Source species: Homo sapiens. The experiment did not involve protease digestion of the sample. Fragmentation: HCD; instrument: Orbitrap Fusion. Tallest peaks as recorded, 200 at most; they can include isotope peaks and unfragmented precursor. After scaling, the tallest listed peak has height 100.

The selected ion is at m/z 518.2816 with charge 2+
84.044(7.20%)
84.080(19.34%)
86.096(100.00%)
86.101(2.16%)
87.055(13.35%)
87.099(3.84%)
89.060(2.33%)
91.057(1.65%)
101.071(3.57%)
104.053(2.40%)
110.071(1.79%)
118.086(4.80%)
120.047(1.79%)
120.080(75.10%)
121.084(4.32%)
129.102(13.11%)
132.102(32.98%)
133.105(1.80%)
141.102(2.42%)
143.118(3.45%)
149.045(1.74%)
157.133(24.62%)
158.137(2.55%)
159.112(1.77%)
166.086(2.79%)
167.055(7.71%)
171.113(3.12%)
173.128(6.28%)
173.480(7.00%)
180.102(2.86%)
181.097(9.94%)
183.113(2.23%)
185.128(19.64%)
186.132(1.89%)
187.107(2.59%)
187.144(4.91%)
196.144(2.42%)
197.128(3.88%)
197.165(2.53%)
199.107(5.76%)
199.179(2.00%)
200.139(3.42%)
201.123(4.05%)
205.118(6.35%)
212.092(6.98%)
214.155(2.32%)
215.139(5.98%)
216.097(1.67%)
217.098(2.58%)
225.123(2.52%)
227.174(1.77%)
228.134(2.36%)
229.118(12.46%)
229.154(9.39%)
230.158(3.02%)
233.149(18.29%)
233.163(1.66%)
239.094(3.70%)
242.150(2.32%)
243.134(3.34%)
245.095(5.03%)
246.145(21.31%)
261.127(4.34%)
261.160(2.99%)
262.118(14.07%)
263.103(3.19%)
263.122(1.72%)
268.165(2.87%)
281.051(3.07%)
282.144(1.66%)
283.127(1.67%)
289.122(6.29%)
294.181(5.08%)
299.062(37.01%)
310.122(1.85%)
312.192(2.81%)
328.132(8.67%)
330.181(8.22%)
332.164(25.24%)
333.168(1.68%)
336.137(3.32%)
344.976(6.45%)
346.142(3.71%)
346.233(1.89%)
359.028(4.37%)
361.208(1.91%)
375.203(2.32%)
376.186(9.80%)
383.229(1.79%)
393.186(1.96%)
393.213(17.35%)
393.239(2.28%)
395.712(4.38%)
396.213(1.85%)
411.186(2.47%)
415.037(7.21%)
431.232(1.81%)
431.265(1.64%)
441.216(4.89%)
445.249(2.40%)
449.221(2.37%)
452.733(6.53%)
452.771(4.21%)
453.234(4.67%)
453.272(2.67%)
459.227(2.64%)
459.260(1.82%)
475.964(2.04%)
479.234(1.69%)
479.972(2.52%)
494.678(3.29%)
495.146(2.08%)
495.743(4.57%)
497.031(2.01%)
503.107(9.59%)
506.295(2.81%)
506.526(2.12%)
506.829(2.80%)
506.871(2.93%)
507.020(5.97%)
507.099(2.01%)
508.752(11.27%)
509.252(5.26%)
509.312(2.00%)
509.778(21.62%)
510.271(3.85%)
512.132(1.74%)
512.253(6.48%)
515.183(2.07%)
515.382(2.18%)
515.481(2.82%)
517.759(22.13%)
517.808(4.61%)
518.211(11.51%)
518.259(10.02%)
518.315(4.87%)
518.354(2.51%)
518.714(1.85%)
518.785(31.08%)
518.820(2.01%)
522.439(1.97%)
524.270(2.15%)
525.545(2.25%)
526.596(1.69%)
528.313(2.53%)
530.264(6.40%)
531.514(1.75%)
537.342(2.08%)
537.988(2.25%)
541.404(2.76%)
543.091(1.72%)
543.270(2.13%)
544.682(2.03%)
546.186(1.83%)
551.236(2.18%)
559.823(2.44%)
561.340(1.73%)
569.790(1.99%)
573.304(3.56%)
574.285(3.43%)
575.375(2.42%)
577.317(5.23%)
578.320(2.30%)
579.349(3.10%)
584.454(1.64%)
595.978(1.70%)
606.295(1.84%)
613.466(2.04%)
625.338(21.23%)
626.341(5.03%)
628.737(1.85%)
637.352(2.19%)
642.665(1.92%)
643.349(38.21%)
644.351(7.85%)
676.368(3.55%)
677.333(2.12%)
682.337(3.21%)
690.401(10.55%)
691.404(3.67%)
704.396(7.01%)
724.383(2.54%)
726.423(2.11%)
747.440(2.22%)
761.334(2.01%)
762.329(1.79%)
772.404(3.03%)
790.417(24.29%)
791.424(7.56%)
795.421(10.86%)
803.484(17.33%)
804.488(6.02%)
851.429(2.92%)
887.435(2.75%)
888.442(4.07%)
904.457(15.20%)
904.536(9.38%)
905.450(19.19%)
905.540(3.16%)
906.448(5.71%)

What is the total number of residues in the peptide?
9 residues long.

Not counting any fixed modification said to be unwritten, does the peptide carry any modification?
Reportable modification: yes; oxidation on M3.

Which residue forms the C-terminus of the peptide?
Leucine or isoleucine, symbol L/I.

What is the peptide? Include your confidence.
AIM(ox)PTIFNL (very high, 99%)

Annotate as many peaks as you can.
immonium L/I 86.096
immonium F 120.080
b6 643.349
y1 132.102
b3 332.164
a2 157.133
b7 790.417
y2 246.145
b6-H2O 625.338
b2 185.128
y3 393.213
b8 904.457
internal FN 262.118
immonium N 87.055
y2-NH3 229.118
internal PT-H2O 181.097
y3-NH3 376.186
internal M(ox)PT-H2O 328.132
b6+i 644.351
b7+i 791.424
y6 704.396
b5-H2O 512.253
b5 530.264
internal TI 215.139
internal PT 199.107
internal PTI-H2O 294.181
internal M(ox)P 245.095
b6-H2O+i 626.341
internal TI-CO 187.144
internal IM(ox) 261.127
immonium F+i 121.084
internal TI-H2O 197.128
immonium L/I+i 87.099
internal M(ox)PT 346.142
internal PTIFN 573.304
internal PT-CO 171.113
b6-CH4SO 579.349
b7-H2O 772.404
internal IF 261.160
y7 851.429
b3-CH4SO 268.165
internal PTI 312.192
y4 506.295
b8-NH3 887.435
internal IM(ox)PT 459.227
internal M(ox)P-CO 217.098
a2+i 158.137
immonium M 104.053
y2-H2O 228.134
y3-H2O 375.203
b2+i 186.132
internal PTIF 459.260
y1+i 133.105
internal FN+i 263.122
b3+i 333.168
internal IF-CO 233.163
Likely also present: KLFGMIITI [z=2] - y2 233.149, y3 346.233, b5 577.317, b6 690.401, b7 803.484, b8 904.536